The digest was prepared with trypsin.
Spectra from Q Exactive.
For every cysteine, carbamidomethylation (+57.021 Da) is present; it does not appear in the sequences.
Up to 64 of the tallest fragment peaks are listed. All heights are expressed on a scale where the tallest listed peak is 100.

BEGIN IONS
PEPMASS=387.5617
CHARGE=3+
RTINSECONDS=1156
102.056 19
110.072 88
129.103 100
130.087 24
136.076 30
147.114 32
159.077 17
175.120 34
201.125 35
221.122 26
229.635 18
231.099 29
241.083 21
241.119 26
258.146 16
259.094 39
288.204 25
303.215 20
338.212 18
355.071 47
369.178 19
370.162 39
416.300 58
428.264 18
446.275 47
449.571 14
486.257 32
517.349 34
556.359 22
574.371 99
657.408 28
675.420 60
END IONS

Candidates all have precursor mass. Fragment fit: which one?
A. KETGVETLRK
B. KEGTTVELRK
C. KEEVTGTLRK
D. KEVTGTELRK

The answer is C. b and y ion matches: 5 for A, 4 for B, 9 for C and 5 for D.

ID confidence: almost certain
Ions assigned: 147.114 -> y1 | 303.215 -> y2 | 416.300 -> y3 | 517.349 -> y4 | 574.371 -> y5 | 675.420 -> y6 | 338.212 -> y6++ | 258.146 -> b2 | 486.257 -> b4 | 129.103 -> y1-H2O | 130.087 -> y1-NH3 | 556.359 -> y5-H2O | 657.408 -> y6-H2O | 241.119 -> b2-NH3 | 369.178 -> b3-H2O | 370.162 -> b3-NH3 | 159.077 -> int(TG) | 201.125 -> int(VT) | 231.099 -> int(EE-CO) | 241.083 -> int(EE-H2O) | 259.094 -> int(EE) | 428.264 -> int(GTLR) | 102.056 -> immonium E